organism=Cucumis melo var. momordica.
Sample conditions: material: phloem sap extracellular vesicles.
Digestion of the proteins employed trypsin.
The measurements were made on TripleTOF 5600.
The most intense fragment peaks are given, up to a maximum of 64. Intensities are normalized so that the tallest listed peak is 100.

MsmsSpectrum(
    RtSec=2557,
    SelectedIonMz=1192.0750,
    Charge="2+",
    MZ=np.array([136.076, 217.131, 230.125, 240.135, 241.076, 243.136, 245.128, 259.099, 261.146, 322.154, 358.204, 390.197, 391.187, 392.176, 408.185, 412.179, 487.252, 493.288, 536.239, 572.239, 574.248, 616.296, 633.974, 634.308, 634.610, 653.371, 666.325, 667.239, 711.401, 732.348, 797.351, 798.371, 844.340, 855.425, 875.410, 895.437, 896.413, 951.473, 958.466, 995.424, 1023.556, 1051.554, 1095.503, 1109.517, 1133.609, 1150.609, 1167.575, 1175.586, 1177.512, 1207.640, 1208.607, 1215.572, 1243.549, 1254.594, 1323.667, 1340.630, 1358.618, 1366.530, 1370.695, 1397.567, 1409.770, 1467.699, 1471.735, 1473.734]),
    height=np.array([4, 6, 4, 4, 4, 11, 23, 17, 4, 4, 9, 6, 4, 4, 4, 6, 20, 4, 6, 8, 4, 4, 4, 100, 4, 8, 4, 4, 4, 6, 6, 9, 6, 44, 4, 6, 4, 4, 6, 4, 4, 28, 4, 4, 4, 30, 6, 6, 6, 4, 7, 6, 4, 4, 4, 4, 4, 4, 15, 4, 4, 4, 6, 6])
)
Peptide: KTFYLSDPVVGYTDYPFLEE
Probability correct: 0.90
PTMs: none
Formula: C114H159N21O35
Calculated mass: 2382.1307 Da
Precursor mass error: +2.0 ppm
Share of listed intensity explained: 56%
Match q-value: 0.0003
Protein: 12-oxophytodienoate reductase 2-like (E6C27_scaffold485G00730, A0A5A7VPK0)
Position in protein: 352-371
Organism: Cucumis melo
Measured neutral mass: 2382.135 Da
Stretches of unproven order: K1-L5, S6-D7, P8-V9, D14-Y15, P16-E20
Identified fragments: y5 634.308 | b7 855.425 | b10 1150.609 | b9 1051.554 | PF internal 245.128 | PFLE internal 487.252 | b12 1370.695 | b5 653.371 | PF-CO internal 217.131 | b13 1471.735 | y8-H2O 995.424 | b10-NH3 1133.609 | y5-H2O 616.296 | a9 1023.556 | imm. Y 136.076 | b15(2+) 875.410 | b11 1207.640